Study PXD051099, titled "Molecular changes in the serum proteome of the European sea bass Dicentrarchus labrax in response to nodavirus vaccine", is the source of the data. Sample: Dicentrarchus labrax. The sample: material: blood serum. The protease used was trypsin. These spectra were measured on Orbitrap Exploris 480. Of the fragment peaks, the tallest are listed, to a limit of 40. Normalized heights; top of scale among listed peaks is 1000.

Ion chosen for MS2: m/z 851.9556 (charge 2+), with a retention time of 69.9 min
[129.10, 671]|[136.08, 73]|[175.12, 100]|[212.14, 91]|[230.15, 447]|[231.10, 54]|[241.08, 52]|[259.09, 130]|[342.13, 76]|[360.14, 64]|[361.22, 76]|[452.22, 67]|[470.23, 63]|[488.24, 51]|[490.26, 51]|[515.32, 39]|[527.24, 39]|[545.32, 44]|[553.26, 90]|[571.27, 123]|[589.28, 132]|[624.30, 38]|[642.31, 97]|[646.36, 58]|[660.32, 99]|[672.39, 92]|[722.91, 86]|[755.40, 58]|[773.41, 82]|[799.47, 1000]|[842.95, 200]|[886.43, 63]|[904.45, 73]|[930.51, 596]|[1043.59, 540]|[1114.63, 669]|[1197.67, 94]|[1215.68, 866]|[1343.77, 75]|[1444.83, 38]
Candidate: EETKTALMPIVESVR
Confidence in the match: 99%
PTMs: none
Monoisotopic mass: 1701.8971 Da
Precursor error: -0.3 ppm
Intensity explained: 85%
Cleavages seen: 10 of 14
Protein: Apolipoprotein A-I (LOC127362115, A0A8P4GDQ8)
Taxon: Dicentrarchus labrax
Measured neutral mass: 1701.897 Da
Cleavage: one end was not made by the enzyme
Stretches of unproven order: P9-V11, S13-V14
Annotation: 175.12 y1+, 212.14 internal TK-H2O, 230.15 internal TK, 231.10 a2+, 241.08 b2-H2O+, 259.09 b2+, 342.13 b3-H2O+, 360.14 b3+, 361.22 y3+, 470.23 b4-H2O+, 488.24 b4+, 490.26 y4+, 571.27 b5-H2O+, 589.28 b5+, 642.31 b6-H2O+, 660.32 b6+, 672.39 y12++, 722.91 y13++, 755.40 b7-H2O+, 773.41 b7+, 799.47 y7+, 842.95 precursor-H2O++, 886.43 b8-H2O+, 904.45 b8+, 930.51 y8+, 1043.59 y9+, 1114.63 y10+, 1197.67 y11-H2O+, 1215.68 y11+, 1343.77 y12+, 1444.83 y13+